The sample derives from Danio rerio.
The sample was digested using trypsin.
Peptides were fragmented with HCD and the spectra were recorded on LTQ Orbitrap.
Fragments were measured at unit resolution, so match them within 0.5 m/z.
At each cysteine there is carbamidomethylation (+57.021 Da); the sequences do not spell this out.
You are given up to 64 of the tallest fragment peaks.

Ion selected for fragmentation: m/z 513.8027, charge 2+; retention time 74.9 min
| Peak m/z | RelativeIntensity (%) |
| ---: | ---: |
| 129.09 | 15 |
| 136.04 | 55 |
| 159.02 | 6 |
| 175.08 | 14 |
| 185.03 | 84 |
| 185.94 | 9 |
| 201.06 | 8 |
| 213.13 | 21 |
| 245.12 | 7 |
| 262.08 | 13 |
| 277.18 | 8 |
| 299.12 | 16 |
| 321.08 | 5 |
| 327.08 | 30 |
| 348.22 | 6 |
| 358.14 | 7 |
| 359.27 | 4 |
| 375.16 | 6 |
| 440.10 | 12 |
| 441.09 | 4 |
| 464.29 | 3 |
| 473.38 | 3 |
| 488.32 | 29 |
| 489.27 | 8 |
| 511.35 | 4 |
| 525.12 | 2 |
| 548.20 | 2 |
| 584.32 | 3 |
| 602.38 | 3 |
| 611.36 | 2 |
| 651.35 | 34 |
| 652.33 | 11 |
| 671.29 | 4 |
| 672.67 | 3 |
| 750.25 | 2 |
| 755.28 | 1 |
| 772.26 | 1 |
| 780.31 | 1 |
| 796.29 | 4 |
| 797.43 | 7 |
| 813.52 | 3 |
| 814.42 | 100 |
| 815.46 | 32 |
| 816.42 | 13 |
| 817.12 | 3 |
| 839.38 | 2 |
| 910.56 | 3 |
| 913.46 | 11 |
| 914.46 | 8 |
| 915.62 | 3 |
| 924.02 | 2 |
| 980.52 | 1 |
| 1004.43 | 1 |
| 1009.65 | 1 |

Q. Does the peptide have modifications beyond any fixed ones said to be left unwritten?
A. No, there is none to report.

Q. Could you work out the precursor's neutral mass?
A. It comes to 1025.591 Da, via (m/z − 1.00728) × 2.

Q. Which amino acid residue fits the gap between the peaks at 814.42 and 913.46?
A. Measured gap 99.04 versus residue mass 99.07: a match to valine (V).

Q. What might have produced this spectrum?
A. IVYYLLSR, 98%

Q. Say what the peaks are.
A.
mz,ion
814.42,y6
185.03,a2
136.04,immonium Y
651.35,y5
815.46,y6 isotope
488.32,y4
213.13,b2
175.08,y1
262.08,y2
913.46,y7
489.27,y4 isotope
914.46,y7 isotope
797.43,y6-NH3
245.12,y2-NH3
375.16,y3
348.22,a3
511.35,a4

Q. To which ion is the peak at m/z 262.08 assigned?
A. m/z 262.08, ion y2, the last 2 residues (SR), charge 1+.

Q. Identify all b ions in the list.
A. b2.

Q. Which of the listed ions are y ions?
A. y1, y2, y3, y4, y5, y6 and y7.

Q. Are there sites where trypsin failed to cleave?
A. No, none.